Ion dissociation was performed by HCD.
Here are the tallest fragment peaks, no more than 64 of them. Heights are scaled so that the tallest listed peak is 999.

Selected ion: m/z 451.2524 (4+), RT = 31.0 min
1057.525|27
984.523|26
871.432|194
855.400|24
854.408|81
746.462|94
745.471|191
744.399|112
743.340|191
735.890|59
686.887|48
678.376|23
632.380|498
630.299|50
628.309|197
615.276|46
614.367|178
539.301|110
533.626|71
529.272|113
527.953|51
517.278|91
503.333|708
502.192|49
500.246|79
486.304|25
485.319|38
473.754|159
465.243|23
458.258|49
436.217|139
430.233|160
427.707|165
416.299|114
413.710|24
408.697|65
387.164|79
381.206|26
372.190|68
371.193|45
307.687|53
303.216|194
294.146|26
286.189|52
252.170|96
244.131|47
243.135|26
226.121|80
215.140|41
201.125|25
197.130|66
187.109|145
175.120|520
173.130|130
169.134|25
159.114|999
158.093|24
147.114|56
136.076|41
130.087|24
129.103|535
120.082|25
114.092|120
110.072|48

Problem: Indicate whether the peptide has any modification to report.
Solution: No reportable modification.

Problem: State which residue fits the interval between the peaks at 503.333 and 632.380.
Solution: The match is glutamate (E): gap 129.047, residue mass 129.043.

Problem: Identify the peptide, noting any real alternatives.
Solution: SVKDDRDLQIESLKR
ID confidence: 99%

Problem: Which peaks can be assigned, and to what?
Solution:
  175.12 y1 +R
  303.22 y2 +K
  416.30 y3 +L
  503.33 y4 +S
  252.17 y4^2+
  632.38 y5 +E
  745.47 y6 +I
  686.89 y11^2+
  458.26 y11^3+
  744.40 y12^2+ +D
  539.30 y13^3+ +K
  187.11 b2 +SV
  430.23 b4 +KD
  408.70 b7^2+ +DRD
  465.24 b8^2+ +L
  1057.53 b9 +Q
  529.27 b9^2+
  158.09 y1-17
  286.19 y2-17
  485.32 y4-18
  486.30 y4-17
  614.37 y5-18
  307.69 y5-18^2+
  678.38 y11-17^2+
  735.89 y12-17^2+
  159.11 a2
  173.13 internal-SL-28
  201.13 internal-SL
  215.14 internal-IE-28
  243.14 internal-IE
  244.13 internal-KD
  371.19 internal-QIE
  387.16 internal-DDR
  500.25 internal-DRDL
  502.19 internal-DDRD

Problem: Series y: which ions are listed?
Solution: y1, y2, y3, y4, y5, y6, y11, y12 and y13.

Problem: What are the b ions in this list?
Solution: b2, b4, b7, b8 and b9.

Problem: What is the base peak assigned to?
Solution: Peak m/z 159.114 -> a2: the first 2 residues (SV), charge 1+, minus CO.